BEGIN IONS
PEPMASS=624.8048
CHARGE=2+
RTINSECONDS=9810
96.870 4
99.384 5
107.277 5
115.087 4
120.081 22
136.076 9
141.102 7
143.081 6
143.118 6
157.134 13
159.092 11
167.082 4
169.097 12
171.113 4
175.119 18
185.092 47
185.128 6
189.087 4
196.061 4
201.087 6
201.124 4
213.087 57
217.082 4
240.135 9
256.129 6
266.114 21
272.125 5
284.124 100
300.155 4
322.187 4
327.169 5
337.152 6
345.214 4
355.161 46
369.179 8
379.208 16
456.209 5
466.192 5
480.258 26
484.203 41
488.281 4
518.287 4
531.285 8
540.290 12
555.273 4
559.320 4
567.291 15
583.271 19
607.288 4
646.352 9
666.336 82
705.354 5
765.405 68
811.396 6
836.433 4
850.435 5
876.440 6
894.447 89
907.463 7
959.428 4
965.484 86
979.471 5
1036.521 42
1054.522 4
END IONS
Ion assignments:
284.12: b3
894.45: y7
965.48: y8
666.34: y5
765.41: y6
213.09: b2
185.09: a2
355.16: b4
1036.52: y9
484.20: b5
480.26: y4
120.08: Imm-F
266.11: b3-H2O
583.27: b6
175.12: y1
379.21: y3
567.29: y10(2+)
169.10: int(PA)
159.09: Imm-W
240.14: int(PAA)
369.18: int(PAAE)
141.10: int(PA-CO)
876.44: y7-H2O
337.15: b4-H2O
256.13: a3
143.08: int(AA)
201.09: int(AE)
272.13: int(AAE)
327.17: a4
456.21: a5
466.19: b5-H2O
300.16: int(AEV)
115.09: int(AA-CO)
322.19: y2
Best hit: DPAAEVWTGFR - 99%
Modified residues: none
Elemental formula: C57H81N15O17
Monoisotopic mass: 1247.5935 Da
Error: +1.2 ppm
Matched intensity: 85%
Bond coverage: 10 of 10
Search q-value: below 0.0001
Precursor neutral mass: 1247.595 Da
Order not fixed by the main ion series: none

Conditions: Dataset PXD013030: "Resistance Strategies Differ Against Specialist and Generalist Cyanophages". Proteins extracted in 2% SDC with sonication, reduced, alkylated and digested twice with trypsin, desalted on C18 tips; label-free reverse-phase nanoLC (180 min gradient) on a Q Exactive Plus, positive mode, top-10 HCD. Sample details: organism: Synechococcus; treatment: cyanophage infection. The enzyme used for digestion was trypsin. Fragmentation | HCD.